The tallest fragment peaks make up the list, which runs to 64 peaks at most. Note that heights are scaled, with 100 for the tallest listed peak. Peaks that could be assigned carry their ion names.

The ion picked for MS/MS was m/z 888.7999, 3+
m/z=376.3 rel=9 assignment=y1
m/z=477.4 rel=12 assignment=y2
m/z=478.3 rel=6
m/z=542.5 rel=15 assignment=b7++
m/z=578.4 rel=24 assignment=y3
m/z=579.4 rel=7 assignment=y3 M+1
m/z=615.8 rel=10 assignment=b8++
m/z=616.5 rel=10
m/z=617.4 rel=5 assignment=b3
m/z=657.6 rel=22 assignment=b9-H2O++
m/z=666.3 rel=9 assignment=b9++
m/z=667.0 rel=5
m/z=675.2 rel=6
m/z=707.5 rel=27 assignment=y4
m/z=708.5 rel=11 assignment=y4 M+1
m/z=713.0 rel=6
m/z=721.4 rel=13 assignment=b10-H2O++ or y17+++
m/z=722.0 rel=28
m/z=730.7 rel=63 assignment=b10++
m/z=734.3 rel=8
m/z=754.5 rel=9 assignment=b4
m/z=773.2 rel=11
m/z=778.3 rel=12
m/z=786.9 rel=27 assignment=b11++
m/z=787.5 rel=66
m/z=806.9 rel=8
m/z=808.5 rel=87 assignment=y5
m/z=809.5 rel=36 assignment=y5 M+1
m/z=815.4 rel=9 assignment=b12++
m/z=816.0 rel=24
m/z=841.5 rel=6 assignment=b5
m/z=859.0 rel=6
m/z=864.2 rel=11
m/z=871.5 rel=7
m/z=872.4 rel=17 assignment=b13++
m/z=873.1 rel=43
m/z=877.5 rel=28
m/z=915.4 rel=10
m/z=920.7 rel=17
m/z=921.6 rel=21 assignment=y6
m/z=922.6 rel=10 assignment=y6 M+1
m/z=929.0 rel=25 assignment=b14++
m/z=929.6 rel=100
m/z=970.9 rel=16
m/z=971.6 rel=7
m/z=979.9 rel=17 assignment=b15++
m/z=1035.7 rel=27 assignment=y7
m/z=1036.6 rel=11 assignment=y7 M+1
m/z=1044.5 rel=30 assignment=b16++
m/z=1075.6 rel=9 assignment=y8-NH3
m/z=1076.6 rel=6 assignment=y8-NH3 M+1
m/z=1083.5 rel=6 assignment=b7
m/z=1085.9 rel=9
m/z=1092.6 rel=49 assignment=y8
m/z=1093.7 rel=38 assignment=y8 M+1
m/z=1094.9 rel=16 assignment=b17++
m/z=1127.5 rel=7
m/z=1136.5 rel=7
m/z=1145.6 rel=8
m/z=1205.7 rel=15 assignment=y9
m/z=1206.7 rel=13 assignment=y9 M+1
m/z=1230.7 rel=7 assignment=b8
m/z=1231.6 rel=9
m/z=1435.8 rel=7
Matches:
  (+229.16)-C(+57.02)LNHSNQFTQLGNITETTK(+229.16) (0.99)
Theoretical neutral mass: 2663.3743 Da | Precursor mass error: +1.3 ppm | Matched intensity: 60% | Backbone bonds with an ion: 15 of 18 | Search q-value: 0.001 | Protein: Coiled-coil and C2 domain-containing protein 1A (CC2D1A, Q6P1N0) | Protein positions: 590-608 | Organism: Homo sapiens | Measured neutral mass: 2663.378 Da | Peptide ends: one end was not made by the enzyme | Order taken from the database: C1-N3, N6-Q7

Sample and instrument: This one is from Homo sapiens. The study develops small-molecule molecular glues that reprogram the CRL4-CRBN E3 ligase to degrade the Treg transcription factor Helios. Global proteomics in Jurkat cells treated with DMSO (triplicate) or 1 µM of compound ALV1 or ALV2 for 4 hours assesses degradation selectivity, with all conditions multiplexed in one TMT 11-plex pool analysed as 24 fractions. Digestion of the proteins employed trypsin. The instrument in this experiment was Orbitrap Fusion Lumos; ions were fragmented by CID. The fragment scans are low resolution (about ±0.5 m/z).